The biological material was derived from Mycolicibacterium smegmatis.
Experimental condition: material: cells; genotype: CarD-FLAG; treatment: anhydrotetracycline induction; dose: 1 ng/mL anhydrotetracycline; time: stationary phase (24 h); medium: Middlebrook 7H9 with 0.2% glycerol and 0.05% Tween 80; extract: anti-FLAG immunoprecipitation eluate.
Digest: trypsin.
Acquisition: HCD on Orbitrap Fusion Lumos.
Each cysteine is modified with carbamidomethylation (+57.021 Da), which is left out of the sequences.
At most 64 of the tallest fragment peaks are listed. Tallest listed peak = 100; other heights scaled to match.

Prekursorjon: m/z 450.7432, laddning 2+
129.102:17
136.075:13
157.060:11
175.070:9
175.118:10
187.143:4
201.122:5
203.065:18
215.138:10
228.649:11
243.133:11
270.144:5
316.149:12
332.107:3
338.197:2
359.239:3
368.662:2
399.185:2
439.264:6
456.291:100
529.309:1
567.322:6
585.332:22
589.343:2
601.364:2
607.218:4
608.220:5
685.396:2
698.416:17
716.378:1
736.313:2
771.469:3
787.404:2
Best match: SDLEPLAR (99%)
Modifications: none; Share of listed intensity explained: 73%; Bond coverage: 5 of 7; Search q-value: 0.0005; Observed mass: 899.472 Da; Order not shown by the fragments: S1-D2, L6-A7
Ions assigned: 175.070 a_2 | 175.118 y_1 | 203.065 b_2 | 215.138 int(LE-CO) | 228.649 y_4²⁺ | 243.133 int(LE) | 316.149 b_3 | 359.239 y_3 | 439.264 y_4-NH3 | 456.291 y_4 | 567.322 y_5-H2O | 585.332 y_5 | 698.416 y_6